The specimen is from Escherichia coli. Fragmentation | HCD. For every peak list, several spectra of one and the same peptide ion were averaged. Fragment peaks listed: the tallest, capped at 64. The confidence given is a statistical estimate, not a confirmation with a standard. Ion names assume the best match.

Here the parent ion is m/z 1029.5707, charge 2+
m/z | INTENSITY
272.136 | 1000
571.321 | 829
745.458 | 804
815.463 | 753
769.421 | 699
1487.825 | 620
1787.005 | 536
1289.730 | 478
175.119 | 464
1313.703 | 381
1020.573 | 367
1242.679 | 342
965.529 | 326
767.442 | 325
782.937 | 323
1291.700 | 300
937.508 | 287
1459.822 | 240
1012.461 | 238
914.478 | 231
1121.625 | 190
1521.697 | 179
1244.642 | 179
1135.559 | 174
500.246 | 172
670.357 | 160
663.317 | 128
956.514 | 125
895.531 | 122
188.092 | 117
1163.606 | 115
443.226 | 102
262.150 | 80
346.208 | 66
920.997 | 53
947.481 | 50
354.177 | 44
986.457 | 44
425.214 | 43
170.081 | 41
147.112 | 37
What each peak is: 147.112: y1; 346.208: y4; 571.321: y6; 767.442: y8; 895.531: y9; 1121.625: y11; 1289.730: y13; 1787.005: y18; 272.136: b2; 670.357: b6; 769.421: b7; 937.508: b9; 1163.606: b11; 1291.700: b12; 1487.825: b14; 920.997: b18++; 956.514: b19++; 1459.822: a14; 1020.573: p-H2O++; 354.177: PQGA internal; 425.214: PQGAA internal
Candidate sequences:
1. RN[Deamidated]GELVVPAPEKPVPQGAAK | secure
Formula: C91H152N26O28
Monoisotopic mass: 2057.1269 Da
From protein: Quinoprotein glucose dehydrogenase (gcd, P15877)
Species: Escherichia coli
Residues the ladder does not order: R1-N2, G3-V6, P8-A9, P10-E11, P13-V14, P15-Q16, G17-A18